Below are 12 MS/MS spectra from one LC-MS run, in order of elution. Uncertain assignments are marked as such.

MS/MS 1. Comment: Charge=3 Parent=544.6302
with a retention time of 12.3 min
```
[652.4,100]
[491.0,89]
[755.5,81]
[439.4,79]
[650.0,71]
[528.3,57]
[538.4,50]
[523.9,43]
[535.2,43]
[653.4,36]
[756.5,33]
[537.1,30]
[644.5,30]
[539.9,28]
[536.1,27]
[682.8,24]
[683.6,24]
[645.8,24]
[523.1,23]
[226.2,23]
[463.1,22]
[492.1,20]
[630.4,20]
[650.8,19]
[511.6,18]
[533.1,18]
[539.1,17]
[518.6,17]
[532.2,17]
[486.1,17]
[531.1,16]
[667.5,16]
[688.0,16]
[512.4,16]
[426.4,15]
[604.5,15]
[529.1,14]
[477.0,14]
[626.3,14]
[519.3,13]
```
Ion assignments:
m/z 426.4: y4
m/z 652.4: y6 +PE
m/z 439.4: y8²⁺ +PQ
m/z 682.8: y12²⁺
m/z 755.5: b7
m/z 491.0: b9²⁺ +PQ
m/z 653.4: y6 iso1
m/z 756.5: b7 iso1
Possible peptides:
1) GPLPRPHPQPEGPPR (probable)
Calculated monoisotopic mass: 1630.8692 Da; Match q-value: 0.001

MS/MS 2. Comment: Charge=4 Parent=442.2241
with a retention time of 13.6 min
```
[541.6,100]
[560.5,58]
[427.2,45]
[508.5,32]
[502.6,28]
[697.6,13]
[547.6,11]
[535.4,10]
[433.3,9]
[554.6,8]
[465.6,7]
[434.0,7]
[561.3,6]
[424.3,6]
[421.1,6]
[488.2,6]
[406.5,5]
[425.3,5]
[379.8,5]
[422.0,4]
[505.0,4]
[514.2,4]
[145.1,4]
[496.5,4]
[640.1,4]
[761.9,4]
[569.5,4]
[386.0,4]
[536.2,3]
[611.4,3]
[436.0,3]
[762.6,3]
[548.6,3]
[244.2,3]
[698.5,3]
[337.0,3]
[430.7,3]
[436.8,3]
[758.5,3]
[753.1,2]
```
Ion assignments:
m/z 488.2: y4
m/z 508.5: y9²⁺
m/z 424.3: b7²⁺
m/z 547.6: b9²⁺ +DM
m/z 611.4: b10²⁺ +Q
m/z 640.1: b11²⁺ +G
m/z 427.2: b11³⁺
Possible peptides:
1) KRQHLSPDMQGTDPR (possible)

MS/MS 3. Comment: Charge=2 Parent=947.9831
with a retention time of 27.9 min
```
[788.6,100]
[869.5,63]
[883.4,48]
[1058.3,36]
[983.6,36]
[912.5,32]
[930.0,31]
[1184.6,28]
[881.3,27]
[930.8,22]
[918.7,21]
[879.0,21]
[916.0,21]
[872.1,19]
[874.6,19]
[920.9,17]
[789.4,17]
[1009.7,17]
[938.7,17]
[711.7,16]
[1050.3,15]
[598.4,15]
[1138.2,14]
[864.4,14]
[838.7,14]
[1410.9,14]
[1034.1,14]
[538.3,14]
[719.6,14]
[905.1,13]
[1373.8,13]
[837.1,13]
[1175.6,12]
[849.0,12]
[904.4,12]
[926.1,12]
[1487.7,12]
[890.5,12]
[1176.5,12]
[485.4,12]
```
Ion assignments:
m/z 869.5: y7
m/z 983.6: y8 +N
m/z 1184.6: y10 +NS
m/z 1410.9: y12 +IL
m/z 485.4: b6
m/z 598.4: b7 +I
m/z 711.7: b8 +L
m/z 912.5: b10 +NS
m/z 1373.8: b14
m/z 1009.7: b11-NH3
Possible peptides:
1) TAAAAVILNSNPSYM(ox)EVK (probable)
Calculated monoisotopic mass: 1893.9506 Da; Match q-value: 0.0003

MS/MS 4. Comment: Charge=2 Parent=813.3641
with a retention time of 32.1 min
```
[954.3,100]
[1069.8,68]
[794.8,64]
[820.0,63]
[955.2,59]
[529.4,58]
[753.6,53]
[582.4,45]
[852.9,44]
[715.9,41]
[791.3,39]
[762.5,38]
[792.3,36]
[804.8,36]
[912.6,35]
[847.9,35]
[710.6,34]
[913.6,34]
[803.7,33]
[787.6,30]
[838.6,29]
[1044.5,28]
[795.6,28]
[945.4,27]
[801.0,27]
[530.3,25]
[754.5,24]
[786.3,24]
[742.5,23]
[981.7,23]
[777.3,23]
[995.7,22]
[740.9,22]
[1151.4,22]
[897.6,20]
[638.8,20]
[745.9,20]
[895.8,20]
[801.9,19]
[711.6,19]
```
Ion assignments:
m/z 582.4: y4
m/z 710.6: y5 +Q
m/z 638.8: y10²⁺
m/z 1044.5: b8
m/z 804.8: prec-H2O²⁺
m/z 711.6: y5 iso1
Possible peptides:
1) WYQM(ox)GAYQPFYR (probable)
Calculated monoisotopic mass: 1624.7133 Da; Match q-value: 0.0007

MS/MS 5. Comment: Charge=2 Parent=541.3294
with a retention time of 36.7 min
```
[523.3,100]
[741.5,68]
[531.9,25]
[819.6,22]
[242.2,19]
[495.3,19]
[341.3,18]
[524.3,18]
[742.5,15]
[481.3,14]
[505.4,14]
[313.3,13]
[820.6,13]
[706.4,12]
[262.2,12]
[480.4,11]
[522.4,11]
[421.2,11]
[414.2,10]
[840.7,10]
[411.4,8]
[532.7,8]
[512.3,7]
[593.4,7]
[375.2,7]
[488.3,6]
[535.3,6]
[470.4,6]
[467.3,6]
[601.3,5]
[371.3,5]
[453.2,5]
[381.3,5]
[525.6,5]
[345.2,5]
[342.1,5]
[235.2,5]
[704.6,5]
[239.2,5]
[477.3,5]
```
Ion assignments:
m/z 741.5: y6
m/z 371.3: y6²⁺
m/z 840.7: y7 +V
m/z 470.4: y8²⁺ +V
m/z 242.2: b3 +AAV
m/z 341.3: b4 +V
m/z 313.3: a4
m/z 523.3: a6
m/z 742.5: y6 iso1
Possible peptides:
1) AAVVPLGIWR (probable)
Calculated monoisotopic mass: 1080.6444 Da; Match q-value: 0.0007

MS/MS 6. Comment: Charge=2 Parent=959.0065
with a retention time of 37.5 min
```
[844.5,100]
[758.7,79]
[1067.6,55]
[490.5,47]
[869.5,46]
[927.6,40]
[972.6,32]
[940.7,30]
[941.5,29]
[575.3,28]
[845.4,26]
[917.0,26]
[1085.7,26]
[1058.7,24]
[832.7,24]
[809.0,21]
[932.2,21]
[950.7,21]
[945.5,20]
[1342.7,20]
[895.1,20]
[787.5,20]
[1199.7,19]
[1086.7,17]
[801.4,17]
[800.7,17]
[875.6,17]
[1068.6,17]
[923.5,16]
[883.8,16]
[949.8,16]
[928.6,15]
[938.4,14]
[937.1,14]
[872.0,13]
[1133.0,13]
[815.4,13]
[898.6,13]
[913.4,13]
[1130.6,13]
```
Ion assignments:
m/z 575.3: y5
m/z 787.5: y7 +PD
m/z 844.5: y8 +G
m/z 972.6: y9 +K
m/z 1085.7: y10 +L
m/z 1199.7: y11 +N
m/z 800.7: y15²⁺
m/z 945.5: b9
m/z 1130.6: b11 +KG
m/z 1342.7: b13 +PD
m/z 872.0: b17²⁺
m/z 815.4: b8-NH3
m/z 927.6: b9-H2O
m/z 845.4: y8 iso1
m/z 928.6: b9-H2O iso1
m/z 1086.7: y10 iso1
Possible peptides:
1) GFLSEALNLKGPDESIAR (probable)
Calculated monoisotopic mass: 1916.0003 Da; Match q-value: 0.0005

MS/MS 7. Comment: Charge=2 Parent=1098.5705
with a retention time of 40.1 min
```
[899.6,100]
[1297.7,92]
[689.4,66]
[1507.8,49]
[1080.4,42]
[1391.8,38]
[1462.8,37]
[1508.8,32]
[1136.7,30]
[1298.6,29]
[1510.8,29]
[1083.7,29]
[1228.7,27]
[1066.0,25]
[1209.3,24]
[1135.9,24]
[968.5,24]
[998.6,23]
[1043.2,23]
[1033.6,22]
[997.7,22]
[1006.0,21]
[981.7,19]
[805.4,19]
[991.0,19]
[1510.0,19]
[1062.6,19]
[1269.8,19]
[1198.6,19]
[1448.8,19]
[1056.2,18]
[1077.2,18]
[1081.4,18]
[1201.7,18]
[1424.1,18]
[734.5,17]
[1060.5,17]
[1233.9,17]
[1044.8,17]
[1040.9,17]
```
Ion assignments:
m/z 689.4: y6
m/z 899.6: y8 +PI
m/z 998.6: y9 +V
m/z 1228.7: y11 +DD
m/z 1391.8: y12 +Y
m/z 1462.8: y13 +A
m/z 734.5: b7
m/z 805.4: b8 +A
m/z 968.5: b9 +Y
m/z 1083.7: b10 +D
m/z 1198.6: b11 +D
m/z 1297.7: b12 +V
m/z 1507.8: b14 +PI
m/z 981.7: y9-NH3
m/z 1298.6: b12 iso1
m/z 1508.8: b14 iso1
Possible peptides:
1) GLHVVEVAYDDVPIPNSPFK (probable)
Calculated monoisotopic mass: 2195.1263 Da; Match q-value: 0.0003

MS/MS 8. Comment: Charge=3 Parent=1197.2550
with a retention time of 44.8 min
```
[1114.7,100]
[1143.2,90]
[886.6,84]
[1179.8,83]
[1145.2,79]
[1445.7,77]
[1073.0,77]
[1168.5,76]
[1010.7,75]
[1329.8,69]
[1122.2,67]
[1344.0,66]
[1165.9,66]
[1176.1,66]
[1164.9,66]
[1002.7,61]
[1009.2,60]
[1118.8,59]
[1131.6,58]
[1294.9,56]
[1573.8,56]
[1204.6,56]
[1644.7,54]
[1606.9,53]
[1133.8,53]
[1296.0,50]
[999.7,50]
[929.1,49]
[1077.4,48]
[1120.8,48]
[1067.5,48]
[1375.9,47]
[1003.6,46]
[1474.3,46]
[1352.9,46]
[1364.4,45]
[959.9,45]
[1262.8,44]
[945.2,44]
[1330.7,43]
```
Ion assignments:
m/z 886.6: y9
m/z 999.7: y10 +L
m/z 1114.7: y11 +D
m/z 1329.8: y13 +SQ
m/z 1009.2: y20²⁺
m/z 1073.0: y21²⁺ +Q
m/z 1294.9: y24²⁺ +EQW
m/z 1445.7: b11
m/z 1573.8: b12 +Q
m/z 1010.7: b17²⁺
m/z 1352.9: b23²⁺
m/z 1330.7: y13 iso1
Possible peptides:
1) LRDM(ox)QQTLEQWQGQFGGLQSQDLGQAVLDAGR (probable)
Calculated monoisotopic mass: 3588.7379 Da; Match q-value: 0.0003

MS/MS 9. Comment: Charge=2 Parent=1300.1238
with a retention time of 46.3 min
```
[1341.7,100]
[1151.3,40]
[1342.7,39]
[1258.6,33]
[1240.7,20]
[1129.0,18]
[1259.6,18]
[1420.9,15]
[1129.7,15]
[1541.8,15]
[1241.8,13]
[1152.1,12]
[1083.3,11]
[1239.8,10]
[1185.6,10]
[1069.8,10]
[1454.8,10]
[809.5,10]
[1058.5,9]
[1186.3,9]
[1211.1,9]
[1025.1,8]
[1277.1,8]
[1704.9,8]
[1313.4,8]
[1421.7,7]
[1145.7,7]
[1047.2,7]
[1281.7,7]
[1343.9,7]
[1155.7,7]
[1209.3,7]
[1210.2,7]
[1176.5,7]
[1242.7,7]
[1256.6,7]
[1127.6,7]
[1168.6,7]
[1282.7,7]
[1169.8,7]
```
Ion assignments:
m/z 809.5: y7
m/z 1341.7: y11
m/z 1454.8: y12 +L
m/z 1541.8: y13 +S
m/z 1704.9: y14 +Y
m/z 1129.0: y18²⁺
m/z 1185.6: y19²⁺ +L
m/z 1058.5: b8
m/z 1145.7: b9 +S
m/z 1258.6: b10 +L
m/z 1127.6: b9-H2O
m/z 1240.7: b10-H2O
m/z 1241.8: b10-H2O iso1
m/z 1259.6: b10 iso1
m/z 1342.7: y11 iso1
Possible peptides:
1) TQLPYEYYSLPFC(cam)QPSTITYK (probable)
Calculated monoisotopic mass: 2598.2352 Da; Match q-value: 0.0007

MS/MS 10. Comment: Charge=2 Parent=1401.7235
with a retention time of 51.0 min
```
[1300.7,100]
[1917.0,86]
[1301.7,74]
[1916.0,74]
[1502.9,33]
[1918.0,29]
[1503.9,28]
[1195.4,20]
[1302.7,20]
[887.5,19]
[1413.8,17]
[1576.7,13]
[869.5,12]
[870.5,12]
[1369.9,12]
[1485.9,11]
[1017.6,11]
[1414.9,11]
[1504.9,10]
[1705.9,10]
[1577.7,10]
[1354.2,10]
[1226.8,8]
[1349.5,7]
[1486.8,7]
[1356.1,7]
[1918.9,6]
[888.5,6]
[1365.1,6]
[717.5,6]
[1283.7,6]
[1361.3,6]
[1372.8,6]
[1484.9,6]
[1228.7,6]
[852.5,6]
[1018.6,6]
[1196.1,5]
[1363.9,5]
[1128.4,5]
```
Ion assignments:
m/z 717.5: y7
m/z 1017.6: y10 +NAD
m/z 1300.7: y13 +PGE
m/z 1413.8: y14 +L
m/z 1576.7: y15 +Y
m/z 1705.9: y16 +E
m/z 1916.0: y18 +PL
m/z 1195.4: y23²⁺
m/z 887.5: b9
m/z 1226.8: b12 +PLE
m/z 1502.9: b14 +YL
m/z 1283.7: y13-NH3
m/z 1349.5: y26-H2O²⁺
m/z 869.5: b9-H2O
m/z 1372.8: b13-NH3
m/z 1484.9: b14-H2O
m/z 1485.9: b14-NH3
m/z 888.5: b9 iso1
m/z 1018.6: y10 iso1
m/z 1301.7: y13 iso1
m/z 1414.9: y14 iso1
m/z 1486.8: b14-NH3 iso1
m/z 1503.9: b14 iso1
m/z 1577.7: y15 iso1
m/z 1917.0: y18 iso1
Possible peptides:
1) SNLVGM(ox)GVIPLEYLPGENADTLGLTGR (probable)
Calculated monoisotopic mass: 2801.4269 Da; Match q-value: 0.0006

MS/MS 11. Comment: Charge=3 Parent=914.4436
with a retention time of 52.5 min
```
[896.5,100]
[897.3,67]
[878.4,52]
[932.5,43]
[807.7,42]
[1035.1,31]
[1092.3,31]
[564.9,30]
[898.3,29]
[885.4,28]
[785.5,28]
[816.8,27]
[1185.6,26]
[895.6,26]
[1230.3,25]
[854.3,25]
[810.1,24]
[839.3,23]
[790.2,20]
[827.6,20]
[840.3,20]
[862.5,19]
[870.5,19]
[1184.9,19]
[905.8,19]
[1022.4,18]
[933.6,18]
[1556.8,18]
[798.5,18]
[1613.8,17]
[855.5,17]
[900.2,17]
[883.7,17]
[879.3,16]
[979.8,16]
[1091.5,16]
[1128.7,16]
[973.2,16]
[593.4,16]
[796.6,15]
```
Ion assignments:
m/z 785.5: y7
m/z 932.5: y8 +F
m/z 1128.7: y10 +PV
m/z 564.9: y10²⁺
m/z 1185.6: y11 +G
m/z 593.4: y11²⁺
m/z 796.6: y14²⁺ +DKY
m/z 878.4: y15²⁺ +Y
m/z 1035.1: y18²⁺ +ENA
m/z 1091.5: y19²⁺ +L
m/z 1556.8: b13
m/z 1613.8: b14 +G
m/z 807.7: b14²⁺
m/z 905.8: b16²⁺ +PV
m/z 1022.4: b18²⁺ +FS
m/z 798.5: b14-H2O²⁺
m/z 896.5: b16-H2O²⁺
m/z 933.6: y8 iso1
Possible peptides:
1) SPVEFLENAYDKYGPVFSFTM(ox)VGK (probable)
Calculated monoisotopic mass: 2740.3095 Da; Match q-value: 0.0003

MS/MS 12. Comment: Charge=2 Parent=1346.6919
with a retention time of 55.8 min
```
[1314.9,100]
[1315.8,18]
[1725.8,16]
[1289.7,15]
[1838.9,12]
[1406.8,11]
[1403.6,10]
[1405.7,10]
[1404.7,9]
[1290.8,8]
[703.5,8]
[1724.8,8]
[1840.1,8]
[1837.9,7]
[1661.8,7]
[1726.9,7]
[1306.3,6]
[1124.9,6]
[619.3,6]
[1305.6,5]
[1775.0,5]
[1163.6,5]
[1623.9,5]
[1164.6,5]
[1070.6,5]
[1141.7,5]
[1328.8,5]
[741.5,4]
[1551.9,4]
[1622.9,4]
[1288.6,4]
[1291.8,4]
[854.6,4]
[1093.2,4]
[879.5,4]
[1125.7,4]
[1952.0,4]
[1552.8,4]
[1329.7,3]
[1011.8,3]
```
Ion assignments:
m/z 619.3: y5
m/z 879.5: y7 +FI
m/z 1289.7: y11
m/z 1404.7: y12 +D
m/z 1551.9: y13 +F
m/z 1622.9: y14 +A
m/z 1070.6: b10
m/z 1141.7: b11 +A
m/z 1288.6: b12 +F
m/z 1403.6: b13 +D
m/z 1290.8: y11 iso1
m/z 1405.7: y12 iso1
m/z 1552.8: y13 iso1
m/z 1623.9: y14 iso1
Possible peptides:
1) AADKAELEEIAFDPTLVFIPAEFR (probable)
Calculated monoisotopic mass: 2691.3796 Da; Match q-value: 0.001

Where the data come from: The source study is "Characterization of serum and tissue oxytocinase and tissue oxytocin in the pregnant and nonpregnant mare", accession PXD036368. Biological source: Equus caballus. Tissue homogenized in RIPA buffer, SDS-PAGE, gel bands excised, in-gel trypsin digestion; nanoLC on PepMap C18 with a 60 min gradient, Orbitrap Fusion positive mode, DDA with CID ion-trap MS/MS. The digest was prepared with trypsin. The data come from Orbitrap Fusion. Fragment masses are of low resolution, good to about 0.5 m/z.